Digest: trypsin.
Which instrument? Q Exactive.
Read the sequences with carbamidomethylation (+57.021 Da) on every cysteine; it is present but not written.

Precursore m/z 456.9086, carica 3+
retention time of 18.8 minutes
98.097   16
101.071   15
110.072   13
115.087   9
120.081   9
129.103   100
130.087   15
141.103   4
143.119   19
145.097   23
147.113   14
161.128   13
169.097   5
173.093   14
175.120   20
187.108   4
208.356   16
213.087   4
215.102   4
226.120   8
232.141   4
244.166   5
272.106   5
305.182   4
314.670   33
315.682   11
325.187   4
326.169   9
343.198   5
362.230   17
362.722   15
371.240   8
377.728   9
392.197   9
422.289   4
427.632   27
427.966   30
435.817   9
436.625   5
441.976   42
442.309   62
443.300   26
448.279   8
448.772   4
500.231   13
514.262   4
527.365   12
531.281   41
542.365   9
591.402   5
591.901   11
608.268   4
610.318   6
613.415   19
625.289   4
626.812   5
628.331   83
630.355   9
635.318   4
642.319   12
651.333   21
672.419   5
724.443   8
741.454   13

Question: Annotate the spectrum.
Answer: y1 = 147.113; y3 = 305.182; y5 = 531.281; y6 = 628.331; y6^2 = 314.670; y12^2 = 635.318; b2 = 215.102; b3 = 343.198; y1-H2O = 129.103; y1-NH3 = 130.087; y6-H2O = 610.318; y12-NH3^2 = 626.812; b3-H2O = 325.187; b3-NH3 = 326.169; a2 = 187.108; Imm-Q = 101.071

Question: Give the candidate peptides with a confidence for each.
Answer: VDKVNGQPPEASK (99%)

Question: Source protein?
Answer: Transcription termination factor Rho (rho, A0A081V4G5, Burkholderia cepacia), residues 116 to 128 (other genes whose proteins hold it: 1).

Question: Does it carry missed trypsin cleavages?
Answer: 1, C-terminal to K3.

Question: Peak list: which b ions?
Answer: b2 and b3.

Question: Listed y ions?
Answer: y1, y3, y5, y6 and y12.